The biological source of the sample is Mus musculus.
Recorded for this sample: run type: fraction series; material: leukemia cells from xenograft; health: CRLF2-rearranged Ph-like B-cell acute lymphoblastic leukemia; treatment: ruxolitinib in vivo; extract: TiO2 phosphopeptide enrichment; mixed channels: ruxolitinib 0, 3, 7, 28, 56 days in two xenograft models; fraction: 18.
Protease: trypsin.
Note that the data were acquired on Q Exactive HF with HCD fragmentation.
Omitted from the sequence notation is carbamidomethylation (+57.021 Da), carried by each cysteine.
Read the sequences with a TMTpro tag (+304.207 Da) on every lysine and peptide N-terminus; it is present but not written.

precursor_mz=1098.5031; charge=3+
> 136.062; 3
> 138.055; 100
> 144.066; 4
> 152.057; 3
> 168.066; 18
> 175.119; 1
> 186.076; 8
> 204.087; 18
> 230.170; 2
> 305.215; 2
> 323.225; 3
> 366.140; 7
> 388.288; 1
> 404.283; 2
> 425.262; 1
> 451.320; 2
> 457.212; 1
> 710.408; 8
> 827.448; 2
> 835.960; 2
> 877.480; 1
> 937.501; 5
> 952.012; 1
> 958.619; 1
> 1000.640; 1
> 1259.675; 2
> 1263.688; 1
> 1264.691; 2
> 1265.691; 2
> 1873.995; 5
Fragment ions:
y1: 175.119
y3: 425.262
b1: 404.283
oxonium HexNAc fragment: 138.055
oxonium HexNAc fragment: 144.066
oxonium HexNAc-2H2O: 168.066
oxonium HexNAc-H2O: 186.076
oxonium HexNAc: 204.087
oxonium HexHexNAc: 366.140
Y0(2+): 835.960
Y1(2+): 937.501
Y1: 1873.995
intact tag: 305.215
Potential peptides:
1. VVN[+1622.5816]STTGPGEHLR, 0.90
Modified residues: an N-glycan of composition HexNAc4Hex5 on N3
Molecular formula: C127[13C]7H222N24[15N]2O68
Calculated monoisotopic mass: 3292.4888 Da
Source protein: Thrombospondin-1 (Thbs1, P35441)
Location: 1065-1077
Protein's organism: Mus musculus
Measured neutral mass: 3292.487 Da
Order not fixed by the main ion series: V2-E10, H11-L12